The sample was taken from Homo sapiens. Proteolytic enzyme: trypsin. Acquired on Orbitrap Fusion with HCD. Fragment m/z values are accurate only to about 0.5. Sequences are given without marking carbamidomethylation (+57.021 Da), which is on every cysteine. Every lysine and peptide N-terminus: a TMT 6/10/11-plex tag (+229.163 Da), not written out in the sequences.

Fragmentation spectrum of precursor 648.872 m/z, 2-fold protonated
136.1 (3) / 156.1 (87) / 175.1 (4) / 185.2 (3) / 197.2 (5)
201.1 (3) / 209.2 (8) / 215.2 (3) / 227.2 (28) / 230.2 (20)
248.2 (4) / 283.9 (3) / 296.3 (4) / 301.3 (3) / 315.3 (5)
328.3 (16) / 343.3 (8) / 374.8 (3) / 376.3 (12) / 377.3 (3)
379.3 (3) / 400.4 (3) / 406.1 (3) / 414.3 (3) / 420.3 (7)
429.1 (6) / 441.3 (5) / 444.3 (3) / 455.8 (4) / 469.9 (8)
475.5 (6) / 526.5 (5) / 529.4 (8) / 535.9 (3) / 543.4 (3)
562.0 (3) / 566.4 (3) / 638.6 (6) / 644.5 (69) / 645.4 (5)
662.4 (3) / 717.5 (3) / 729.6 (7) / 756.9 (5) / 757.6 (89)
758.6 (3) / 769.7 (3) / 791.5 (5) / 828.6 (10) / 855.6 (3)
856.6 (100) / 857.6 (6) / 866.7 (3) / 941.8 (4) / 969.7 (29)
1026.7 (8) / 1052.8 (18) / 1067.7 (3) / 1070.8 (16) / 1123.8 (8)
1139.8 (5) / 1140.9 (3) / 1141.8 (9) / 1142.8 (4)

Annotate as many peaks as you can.
156.1 (y1) | 227.2 (y2) | 566.4 (y5) | 283.9 (y5^2) | 343.3 (b1) | 444.3 (b2) | 644.5 (b4) | 828.6 (b6) | 941.8 (b7) | 1070.8 (b8) | 1141.8 (b9) | 209.2 (y2-H2O) | 1052.8 (b8-H2O) | 1123.8 (b9-H2O) | 315.3 (a1) | 529.4 (a3) | 645.4 (b4 13C) | 1142.8 (b9 13C)

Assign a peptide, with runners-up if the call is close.
LTISSPLEAH - 0.99

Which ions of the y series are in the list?
y1, y2 and y5.